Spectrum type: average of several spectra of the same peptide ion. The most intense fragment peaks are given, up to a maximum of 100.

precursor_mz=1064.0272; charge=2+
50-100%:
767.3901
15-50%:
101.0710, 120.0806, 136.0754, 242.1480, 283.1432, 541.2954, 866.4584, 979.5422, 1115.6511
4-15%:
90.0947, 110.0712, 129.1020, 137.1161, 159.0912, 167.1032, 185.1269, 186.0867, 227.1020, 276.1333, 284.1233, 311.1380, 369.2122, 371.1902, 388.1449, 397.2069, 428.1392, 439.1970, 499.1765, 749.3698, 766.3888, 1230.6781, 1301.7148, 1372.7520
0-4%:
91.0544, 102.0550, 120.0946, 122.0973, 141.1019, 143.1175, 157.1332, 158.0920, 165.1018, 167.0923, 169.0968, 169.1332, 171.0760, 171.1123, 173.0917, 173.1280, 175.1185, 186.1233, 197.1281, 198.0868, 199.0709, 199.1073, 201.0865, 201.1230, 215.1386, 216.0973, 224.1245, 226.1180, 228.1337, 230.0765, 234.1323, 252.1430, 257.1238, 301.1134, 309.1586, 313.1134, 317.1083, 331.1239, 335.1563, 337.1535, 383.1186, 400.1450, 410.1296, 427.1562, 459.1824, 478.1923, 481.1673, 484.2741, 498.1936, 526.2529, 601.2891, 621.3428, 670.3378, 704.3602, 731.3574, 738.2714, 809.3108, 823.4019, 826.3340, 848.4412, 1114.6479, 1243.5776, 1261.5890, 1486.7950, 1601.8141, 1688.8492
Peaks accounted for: [(185.13, "y1 +R[Label:13C(6)15N(4)]"), (242.15, "y2 +G"), (371.19, "y3 +E"), (484.27, "y4 +I"), (541.30, "y5 +G"), (670.34, "y6 +E"), (767.39, "y7 +P"), (866.46, "y8 +V"), (979.54, "y9 +L"), (1115.65, "y10 +K[Label:13C(6)15N(2)]"), (1230.68, "y11 +D"), (1301.71, "y12 +A"), (1372.75, "y13 +A"), (1486.80, "y14 +N"), (1601.81, "y15 +D"), (1688.85, "y16 +S"), (311.14, "b2 +YF"), (439.20, "b3 +Q"), (826.33, "b7"), (1261.59, "b11"), (848.44, "y8-18"), (738.27, "b6-17"), (809.31, "b7-17"), (1243.58, "b11-18"), (283.14, "a2"), (143.12, "internal GI-28"), (158.09, "internal NA-28"), (169.13, "internal VP-28"), (171.11, "internal GI"), (186.09, "internal NA"), (197.13, "internal VP"), (198.09, "internal QS-18"), (199.11, "internal PE-28"), (216.10, "internal QS"), (227.10, "internal PE"), (230.08, "internal DN"), (252.14, "internal DK[Label:13C(6)15N(2)]"), (257.12, "internal NAA"), (276.13, "internal FQ"), (284.12, "internal PEG"), (301.11, "internal DNA"), (313.11, "internal QSD-18"), (317.11, "internal SDN"), (331.12, "internal QSD"), (388.14, "internal SDNA"), (397.21, "internal PEGI"), (478.19, "internal FQSD"), (526.25, "internal PEGIE"), (101.07, "imm(Q)"), (102.06, "imm(E)"), (120.08, "imm(F)"), (136.08, "imm(Y)")]
Candidates, best first:
- YFQSDNAADK[Label:13C(6)15N(2)]LVPEGIEGR[Label:13C(6)15N(4)] [secure]
Mods: a heavy SILAC label on K10 and a heavy SILAC label on R19
Protein match: Inosine-5'-monophosphate dehydrogenase (guaB, P0ADG7)
Location: 402-420
Residues the ladder does not order: Y1-F2

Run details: The sample material stems from Escherichia coli. The spectra were recorded with HCD fragmentation.